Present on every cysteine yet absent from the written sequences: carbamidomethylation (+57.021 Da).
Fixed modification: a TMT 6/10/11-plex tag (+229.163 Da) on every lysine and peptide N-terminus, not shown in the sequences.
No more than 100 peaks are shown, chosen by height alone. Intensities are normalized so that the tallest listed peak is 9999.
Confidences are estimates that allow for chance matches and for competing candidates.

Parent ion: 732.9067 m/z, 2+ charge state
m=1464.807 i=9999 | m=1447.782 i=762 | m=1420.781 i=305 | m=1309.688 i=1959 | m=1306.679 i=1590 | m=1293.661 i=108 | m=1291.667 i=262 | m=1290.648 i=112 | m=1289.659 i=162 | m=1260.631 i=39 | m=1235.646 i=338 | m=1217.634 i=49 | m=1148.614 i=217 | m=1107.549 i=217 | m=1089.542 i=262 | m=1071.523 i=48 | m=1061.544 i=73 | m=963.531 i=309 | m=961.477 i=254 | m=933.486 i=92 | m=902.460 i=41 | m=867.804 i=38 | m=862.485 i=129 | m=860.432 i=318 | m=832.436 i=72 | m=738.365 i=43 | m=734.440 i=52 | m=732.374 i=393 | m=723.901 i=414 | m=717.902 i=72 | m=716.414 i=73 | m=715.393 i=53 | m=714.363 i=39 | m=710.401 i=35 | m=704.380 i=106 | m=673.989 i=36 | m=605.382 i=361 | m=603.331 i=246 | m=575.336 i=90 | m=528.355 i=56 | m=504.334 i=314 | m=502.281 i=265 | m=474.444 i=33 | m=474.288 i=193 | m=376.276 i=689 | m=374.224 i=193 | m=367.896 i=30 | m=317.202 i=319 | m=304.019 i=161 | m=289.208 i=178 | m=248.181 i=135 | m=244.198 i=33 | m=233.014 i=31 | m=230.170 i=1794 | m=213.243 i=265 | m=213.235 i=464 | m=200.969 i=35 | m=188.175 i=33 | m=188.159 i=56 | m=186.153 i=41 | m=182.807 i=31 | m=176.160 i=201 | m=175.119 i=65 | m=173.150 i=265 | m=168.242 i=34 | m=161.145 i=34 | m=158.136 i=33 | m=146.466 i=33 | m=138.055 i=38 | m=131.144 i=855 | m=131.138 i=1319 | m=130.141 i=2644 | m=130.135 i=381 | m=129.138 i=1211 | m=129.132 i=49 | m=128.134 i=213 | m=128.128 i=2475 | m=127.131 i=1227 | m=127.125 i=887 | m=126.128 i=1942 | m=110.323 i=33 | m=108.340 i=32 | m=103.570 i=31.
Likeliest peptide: SGQTEQTQK
Certainty: confident
Formula: C55[13C]8H107N15[15N]2O22
Monoisotopic mass: 1463.7986 Da
Error: +0.2 ppm
Bond coverage: 7 of 8
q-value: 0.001
Annotation: 126.128 tag reporter, 127.125 tag reporter, 127.131 tag reporter, 128.128 tag reporter, 128.134 tag reporter, 129.132 tag reporter, 129.138 tag reporter, 130.135 tag reporter, 130.141 tag reporter, 131.138 tag reporter, 131.144 tag reporter, 230.170 intact tag, 289.208 a1, 317.202 b1, 374.224 b2, 376.276 y1, 474.288 a3, 502.281 b3, 504.334 y2, 575.336 a4, 603.331 b4, 605.382 y3, 714.363 b5-H2O, 716.414 y4-NH3, 723.901 parent-H2O^2, 832.436 a6, 860.432 b6, 862.485 y5, 933.486 a7, 961.477 b7, 963.531 y6, 1061.544 a8, 1071.523 b8-H2O, 1089.542 b8, 1148.614 y8, 1464.807 parent

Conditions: The sample is from Homo sapiens. Conditions of this sample: material: esophageal biopsy; multiplexed: Barrett's esophagus, paired adjacent normal and non-Barrett's control biopsies. The protease used was trypsin. For these measurements the instrument was Q Exactive HF-X. Charge deconvolution was applied to those fragments whose charge was readable.